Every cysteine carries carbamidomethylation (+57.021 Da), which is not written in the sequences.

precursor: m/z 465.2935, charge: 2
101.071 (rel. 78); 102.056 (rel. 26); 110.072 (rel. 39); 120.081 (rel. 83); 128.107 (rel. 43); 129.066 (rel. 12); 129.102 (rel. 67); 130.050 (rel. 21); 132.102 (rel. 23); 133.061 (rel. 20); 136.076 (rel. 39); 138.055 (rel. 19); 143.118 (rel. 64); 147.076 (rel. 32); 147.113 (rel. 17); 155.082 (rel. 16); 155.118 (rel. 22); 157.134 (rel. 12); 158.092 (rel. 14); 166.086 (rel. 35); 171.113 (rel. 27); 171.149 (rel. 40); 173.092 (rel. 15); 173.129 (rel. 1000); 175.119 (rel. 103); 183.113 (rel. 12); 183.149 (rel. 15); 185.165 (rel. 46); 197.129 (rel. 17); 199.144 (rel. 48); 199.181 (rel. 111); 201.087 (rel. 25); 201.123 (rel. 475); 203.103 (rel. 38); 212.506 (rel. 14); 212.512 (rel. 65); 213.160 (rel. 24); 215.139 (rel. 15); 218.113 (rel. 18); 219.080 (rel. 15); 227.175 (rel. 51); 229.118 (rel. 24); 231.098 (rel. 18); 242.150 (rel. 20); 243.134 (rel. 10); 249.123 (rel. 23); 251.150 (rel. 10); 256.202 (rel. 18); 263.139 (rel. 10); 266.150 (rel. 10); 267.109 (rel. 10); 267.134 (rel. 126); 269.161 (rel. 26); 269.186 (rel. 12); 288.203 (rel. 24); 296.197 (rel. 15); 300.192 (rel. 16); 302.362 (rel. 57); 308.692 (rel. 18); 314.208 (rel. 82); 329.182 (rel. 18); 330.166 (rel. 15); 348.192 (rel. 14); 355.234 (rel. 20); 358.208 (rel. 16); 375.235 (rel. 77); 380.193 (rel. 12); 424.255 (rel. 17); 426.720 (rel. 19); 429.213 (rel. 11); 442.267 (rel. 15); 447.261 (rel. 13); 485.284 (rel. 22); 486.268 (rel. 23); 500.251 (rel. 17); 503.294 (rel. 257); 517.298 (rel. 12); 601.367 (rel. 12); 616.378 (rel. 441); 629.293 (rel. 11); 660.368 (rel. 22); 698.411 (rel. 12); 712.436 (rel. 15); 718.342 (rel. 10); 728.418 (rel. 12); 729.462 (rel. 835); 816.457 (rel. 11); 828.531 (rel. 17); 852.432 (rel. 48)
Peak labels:
175.119	y1 +R
288.203	y2 +I
375.235	y3 +S
503.294	y4 +Q
616.378	y5 +L
308.692	y5^2+
729.462	y6 +I
828.531	y7 +V
201.123	b2 +TV
314.208	b3 +I
158.092	y1-17
358.208	y3-17
485.284	y4-18
486.268	y4-17
712.436	y6-17
183.113	b2-18
296.197	b3-18
173.129	a2
185.165	internal VI-28
199.181	internal IL-28
213.160	internal VI
227.175	internal IL
242.150	internal LQ
329.182	internal LQS
355.234	internal ILQ
442.267	internal ILQS
101.071	Imm-Q
Rank 1: TVILQSIR, probability 0.99
Calculated mass: 928.5706 Da | Intensity explained: 71% | Bond coverage: 7 of 7 | Residues the ladder does not order: none

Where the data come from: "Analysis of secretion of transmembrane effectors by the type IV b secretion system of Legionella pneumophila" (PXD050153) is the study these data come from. In terms of species, the sample is from Legionella pneumophila. The sample was digested using trypsin. Instrument and fragmentation method: Q Exactive, HCD.